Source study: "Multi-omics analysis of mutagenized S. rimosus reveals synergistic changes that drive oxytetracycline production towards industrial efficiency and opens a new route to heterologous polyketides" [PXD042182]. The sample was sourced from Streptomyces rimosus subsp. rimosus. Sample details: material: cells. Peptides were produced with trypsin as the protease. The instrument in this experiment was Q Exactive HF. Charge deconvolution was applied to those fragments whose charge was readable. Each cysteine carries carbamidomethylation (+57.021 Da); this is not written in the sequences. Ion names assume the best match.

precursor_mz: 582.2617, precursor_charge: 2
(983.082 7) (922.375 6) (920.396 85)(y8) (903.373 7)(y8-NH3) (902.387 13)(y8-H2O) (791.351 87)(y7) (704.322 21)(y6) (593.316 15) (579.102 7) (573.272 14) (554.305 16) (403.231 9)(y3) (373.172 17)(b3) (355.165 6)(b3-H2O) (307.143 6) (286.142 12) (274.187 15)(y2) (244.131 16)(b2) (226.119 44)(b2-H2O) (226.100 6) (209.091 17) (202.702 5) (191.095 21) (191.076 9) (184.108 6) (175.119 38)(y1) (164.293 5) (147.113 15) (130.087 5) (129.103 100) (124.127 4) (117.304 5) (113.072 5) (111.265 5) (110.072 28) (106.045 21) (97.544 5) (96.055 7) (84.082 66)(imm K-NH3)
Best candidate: DKESGEDEVR
Estimated probability: 99%
Molecular formula: C45H74N14O22
Calculated mass: 1162.5102 Da
Share of listed intensity explained: 54%
Bonds covered: 6 of 9
Measured neutral mass: 1162.509 Da
Residues whose order the peaks leave open: D1-K2, G5-D7